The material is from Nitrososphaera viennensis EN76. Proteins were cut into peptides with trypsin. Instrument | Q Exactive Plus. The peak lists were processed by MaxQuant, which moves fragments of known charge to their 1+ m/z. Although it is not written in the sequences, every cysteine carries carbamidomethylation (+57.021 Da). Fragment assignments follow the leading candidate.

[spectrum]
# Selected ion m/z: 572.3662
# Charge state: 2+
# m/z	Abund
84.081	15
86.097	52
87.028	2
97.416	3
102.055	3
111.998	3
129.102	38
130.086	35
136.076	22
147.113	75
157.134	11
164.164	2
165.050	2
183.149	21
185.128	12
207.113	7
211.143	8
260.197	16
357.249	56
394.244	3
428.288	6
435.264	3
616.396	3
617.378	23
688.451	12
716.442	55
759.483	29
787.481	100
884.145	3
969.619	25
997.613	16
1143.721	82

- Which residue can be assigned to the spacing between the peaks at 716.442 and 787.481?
  Here the gap is 71.039, a match for alanine (A) with its residue mass of 71.037.

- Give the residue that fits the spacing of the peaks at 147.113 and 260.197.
  Delta = 113.084; match: leucine or isoleucine (L/I) (residue mass 113.084).

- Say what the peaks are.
  immonium K-NH3: 84.081
immonium L/I: 86.097
y1-H2O: 129.102
y1-NH3: 130.086
y1: 147.113
int PL-CO: 183.149
int PL: 211.143
y2: 260.197
y3: 357.249
b7^2+: 394.244
y4: 428.288
b5: 617.378
a6: 688.451
b6: 716.442
a7: 759.483
b7: 787.481
y9-H2O: 969.619
b9: 997.613
parent: 1143.721

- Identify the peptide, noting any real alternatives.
  1) RFTLVVAPLK (very high, 99%)

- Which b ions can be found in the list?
  b5, b6, b7 and b9.

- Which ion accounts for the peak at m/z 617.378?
  The peak at m/z 617.378 belongs to b5, i.e. the first 5 residues (RFTLV), charge 1+.

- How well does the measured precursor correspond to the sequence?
  From the calculated m/z, 572.3661, an error of +0.2 ppm follows.